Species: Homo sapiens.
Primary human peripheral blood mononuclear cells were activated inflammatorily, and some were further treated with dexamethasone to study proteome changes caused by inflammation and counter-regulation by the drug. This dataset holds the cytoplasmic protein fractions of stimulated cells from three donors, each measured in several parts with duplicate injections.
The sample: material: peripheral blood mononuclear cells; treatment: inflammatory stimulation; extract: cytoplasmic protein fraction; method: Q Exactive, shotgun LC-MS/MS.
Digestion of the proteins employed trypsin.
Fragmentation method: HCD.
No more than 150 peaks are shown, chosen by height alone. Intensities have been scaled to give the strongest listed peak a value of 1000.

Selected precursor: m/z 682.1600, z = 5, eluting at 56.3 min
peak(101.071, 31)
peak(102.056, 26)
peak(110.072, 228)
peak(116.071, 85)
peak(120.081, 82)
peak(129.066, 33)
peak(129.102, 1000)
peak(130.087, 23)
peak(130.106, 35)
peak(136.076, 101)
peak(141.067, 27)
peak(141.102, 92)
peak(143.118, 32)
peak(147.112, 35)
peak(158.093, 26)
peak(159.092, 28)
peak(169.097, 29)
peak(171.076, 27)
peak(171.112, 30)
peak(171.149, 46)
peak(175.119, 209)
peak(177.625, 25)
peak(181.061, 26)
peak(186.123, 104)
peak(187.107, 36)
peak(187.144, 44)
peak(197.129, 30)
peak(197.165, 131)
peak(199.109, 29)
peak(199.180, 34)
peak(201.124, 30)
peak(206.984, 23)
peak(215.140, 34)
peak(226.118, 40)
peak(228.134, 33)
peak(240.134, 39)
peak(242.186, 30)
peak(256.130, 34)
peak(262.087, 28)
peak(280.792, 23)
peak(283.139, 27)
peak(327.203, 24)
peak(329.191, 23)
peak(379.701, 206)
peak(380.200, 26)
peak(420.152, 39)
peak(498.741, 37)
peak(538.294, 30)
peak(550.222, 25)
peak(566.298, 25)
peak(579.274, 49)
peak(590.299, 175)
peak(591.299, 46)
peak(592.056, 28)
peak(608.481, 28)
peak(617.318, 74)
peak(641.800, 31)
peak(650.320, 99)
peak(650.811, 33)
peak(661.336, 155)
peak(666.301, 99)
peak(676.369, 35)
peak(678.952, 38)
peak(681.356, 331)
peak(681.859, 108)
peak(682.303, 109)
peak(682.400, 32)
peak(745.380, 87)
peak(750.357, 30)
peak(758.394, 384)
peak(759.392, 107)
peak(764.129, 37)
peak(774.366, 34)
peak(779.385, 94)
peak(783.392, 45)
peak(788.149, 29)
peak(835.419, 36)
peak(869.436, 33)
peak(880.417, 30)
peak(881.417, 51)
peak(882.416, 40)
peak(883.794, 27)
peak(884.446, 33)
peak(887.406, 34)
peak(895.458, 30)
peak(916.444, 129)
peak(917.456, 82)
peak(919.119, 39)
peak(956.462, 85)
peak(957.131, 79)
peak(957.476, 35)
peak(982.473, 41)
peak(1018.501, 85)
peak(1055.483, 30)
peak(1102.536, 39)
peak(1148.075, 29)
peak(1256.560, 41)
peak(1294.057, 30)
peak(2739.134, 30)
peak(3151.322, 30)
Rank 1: KILGKNEETLREEEEEKKQLSHPANFGPR
Probability: 90%
Alternative assignments: none close
Calculated monoisotopic mass: 3405.7641 Da; Precursor error: -0.1 ppm; Share of listed intensity explained: 30%; From protein: Small ribosomal subunit protein mS25 (MRPS25, P82663); Position in protein: 104-132; Taxon: Homo sapiens
Assigned peaks:
- 101.07: imm. Q
- 102.06: imm. E
- 110.07: imm. H
- 120.08: imm. F
- 158.09: y1-NH3
- 175.12: y1
- 242.19: b2
- 283.14: internal-PAN
- 329.19: y3
- 379.70: y7^2
- 380.20: y7^2 M+1
- 590.30: y5
- 591.30: y5 M+1
- 661.34: y6
- 676.37: y12^2
- 758.39: y7
- 759.39: y7 M+1
- 869.44: y15^2
- 883.79: b22^3
- 895.46: y8
- 956.46: y24^3
- 982.47: y9
- 1148.08: b19-NH3^2